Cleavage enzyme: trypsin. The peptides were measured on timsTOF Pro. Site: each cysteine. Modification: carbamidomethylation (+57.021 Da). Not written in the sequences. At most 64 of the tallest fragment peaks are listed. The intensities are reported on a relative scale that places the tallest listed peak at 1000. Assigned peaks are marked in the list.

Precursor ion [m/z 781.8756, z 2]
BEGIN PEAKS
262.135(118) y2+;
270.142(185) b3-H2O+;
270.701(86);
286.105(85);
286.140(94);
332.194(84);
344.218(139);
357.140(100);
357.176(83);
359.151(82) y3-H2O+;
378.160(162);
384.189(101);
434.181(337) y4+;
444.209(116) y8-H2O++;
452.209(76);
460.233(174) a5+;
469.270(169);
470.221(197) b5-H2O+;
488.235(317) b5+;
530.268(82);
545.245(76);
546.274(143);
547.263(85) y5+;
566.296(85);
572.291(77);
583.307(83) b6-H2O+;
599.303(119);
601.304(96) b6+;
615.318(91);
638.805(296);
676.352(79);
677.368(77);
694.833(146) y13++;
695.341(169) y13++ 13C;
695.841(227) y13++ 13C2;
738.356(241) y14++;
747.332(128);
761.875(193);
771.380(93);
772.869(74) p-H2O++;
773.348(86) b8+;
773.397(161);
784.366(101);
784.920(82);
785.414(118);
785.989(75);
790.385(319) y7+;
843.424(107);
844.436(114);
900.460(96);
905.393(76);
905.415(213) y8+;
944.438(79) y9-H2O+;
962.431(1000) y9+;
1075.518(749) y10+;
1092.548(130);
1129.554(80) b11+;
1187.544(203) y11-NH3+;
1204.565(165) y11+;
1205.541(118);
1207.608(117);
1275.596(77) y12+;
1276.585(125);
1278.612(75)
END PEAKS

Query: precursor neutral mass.
1561.737 Da, from (m/z − 1.00728) × 2.

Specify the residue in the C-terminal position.
It is lysine (K).

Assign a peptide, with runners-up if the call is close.
1) SSLAELGDDKLGDDK: 99%